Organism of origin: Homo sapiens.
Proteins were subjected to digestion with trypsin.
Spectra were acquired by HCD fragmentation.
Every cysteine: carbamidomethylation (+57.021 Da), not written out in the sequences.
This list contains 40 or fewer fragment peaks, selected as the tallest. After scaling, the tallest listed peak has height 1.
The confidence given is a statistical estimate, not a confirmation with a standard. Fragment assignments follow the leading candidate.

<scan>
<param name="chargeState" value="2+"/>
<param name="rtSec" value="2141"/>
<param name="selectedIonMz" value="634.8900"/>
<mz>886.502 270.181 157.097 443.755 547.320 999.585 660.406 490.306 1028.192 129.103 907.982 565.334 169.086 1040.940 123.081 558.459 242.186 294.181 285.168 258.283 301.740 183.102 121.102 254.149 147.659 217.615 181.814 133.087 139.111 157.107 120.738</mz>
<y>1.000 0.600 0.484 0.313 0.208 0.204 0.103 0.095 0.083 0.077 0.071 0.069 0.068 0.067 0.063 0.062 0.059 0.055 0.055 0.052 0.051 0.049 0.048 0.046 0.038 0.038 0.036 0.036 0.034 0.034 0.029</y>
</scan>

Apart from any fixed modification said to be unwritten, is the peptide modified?
Yes (carbamylation on the N-terminus).

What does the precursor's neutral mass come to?
1267.765 Da, found by subtracting 1.00728 from the m/z and multiplying the difference by 2.

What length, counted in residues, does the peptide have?
11 residues.

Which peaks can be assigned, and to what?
{"y2 +FK": 294.181, "y4 +PV": 490.306, "y5 +G": 547.320, "y6 +L": 660.406, "y8 +PE": 886.502, "y8²⁺": 443.755, "y9 +L": 999.585, "b1 +[Carbamyl]-L": 157.097, "b2 +I": 270.181, "a1": 129.103, "a2": 242.186, "int(GPV)": 254.149}

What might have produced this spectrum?
[Carbamyl]-LILPELGPVFK 0.90

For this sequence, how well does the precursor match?
The theoretical m/z is 634.8843, which gives an error of +9.0 ppm.

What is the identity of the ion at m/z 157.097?
m/z 157.097 is identified as b1, representing the first residue (L), charge 1+.

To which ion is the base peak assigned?
That's y8 at m/z 886.502, in other words the last 8 residues (PELGPVFK), charge 1+.